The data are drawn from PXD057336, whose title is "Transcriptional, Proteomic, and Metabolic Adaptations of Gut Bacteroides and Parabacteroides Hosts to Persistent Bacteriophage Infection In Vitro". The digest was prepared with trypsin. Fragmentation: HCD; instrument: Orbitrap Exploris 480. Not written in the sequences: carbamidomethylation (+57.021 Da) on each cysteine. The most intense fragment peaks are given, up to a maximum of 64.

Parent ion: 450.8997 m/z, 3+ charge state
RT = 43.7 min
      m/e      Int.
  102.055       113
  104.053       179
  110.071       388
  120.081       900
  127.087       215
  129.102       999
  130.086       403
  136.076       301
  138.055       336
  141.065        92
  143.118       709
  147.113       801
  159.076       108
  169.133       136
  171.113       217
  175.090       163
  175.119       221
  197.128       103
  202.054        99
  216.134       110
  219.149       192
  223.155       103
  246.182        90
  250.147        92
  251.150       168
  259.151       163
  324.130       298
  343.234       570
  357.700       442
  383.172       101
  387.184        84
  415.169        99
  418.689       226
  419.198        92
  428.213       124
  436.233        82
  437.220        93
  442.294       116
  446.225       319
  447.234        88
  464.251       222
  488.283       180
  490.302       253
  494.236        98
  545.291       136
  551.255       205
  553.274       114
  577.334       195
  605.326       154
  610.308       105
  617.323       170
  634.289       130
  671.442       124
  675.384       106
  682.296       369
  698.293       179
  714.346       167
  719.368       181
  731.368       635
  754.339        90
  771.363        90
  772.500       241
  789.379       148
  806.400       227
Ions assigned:
147.113 y1
246.182 y2
343.234 y3
490.302 y4
605.326 y5
719.368 y6
806.400 y7
216.134 b2
446.225 b4
545.291 b5
129.102 y1-H2O
130.086 y1-NH3
789.379 y7-NH3
428.213 b4-H2O
102.055 Imm-E
120.081 Imm-F
Match: SKETVSNDFPVK
Probability: 0.99
Calculated monoisotopic mass: 1349.6827 Da | Intensity explained: 38% | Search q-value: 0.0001 | Stretches of unproven order: S1-K2, E3-T4